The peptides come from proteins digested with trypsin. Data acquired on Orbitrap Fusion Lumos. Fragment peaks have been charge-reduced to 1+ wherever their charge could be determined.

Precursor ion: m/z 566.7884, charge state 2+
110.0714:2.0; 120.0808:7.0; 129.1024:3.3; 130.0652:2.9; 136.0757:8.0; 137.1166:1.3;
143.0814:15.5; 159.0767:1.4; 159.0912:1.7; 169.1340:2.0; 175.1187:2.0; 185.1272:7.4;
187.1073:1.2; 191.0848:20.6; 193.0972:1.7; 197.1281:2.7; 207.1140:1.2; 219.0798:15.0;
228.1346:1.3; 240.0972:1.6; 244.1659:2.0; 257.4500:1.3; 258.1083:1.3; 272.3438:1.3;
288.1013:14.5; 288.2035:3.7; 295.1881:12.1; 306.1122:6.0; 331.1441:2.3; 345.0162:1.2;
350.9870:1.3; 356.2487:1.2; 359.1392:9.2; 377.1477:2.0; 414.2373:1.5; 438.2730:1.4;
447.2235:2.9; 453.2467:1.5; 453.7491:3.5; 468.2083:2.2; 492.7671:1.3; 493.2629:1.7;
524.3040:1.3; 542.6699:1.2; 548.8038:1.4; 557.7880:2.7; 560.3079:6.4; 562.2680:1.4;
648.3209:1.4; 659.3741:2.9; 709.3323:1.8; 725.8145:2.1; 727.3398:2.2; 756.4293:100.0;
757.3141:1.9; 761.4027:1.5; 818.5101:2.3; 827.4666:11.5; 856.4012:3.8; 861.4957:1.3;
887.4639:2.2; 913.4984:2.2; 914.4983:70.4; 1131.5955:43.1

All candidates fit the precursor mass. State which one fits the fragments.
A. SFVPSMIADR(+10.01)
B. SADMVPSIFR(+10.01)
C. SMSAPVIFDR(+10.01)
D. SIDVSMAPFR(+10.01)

Selected: C, SMSAPVIFDR(+10.01). The b and y ions that match come to 1 for A, 2 for B, 11 for C and 1 for D.

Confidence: 99%
Assigned peaks: 120.08 imm(F); 159.08 int(SA); 169.13 int(PV-CO); 185.13 y1; 191.08 a2; 197.13 int(PV); 219.08 b2; 288.10 b3-H2O; 306.11 b3; 359.14 b4-H2O; 377.15 b4; 414.24 y7++; 447.22 y3; 557.79 prec-H2O++; 560.31 y4; 659.37 y5; 756.43 y6; 827.47 y7; 914.50 y8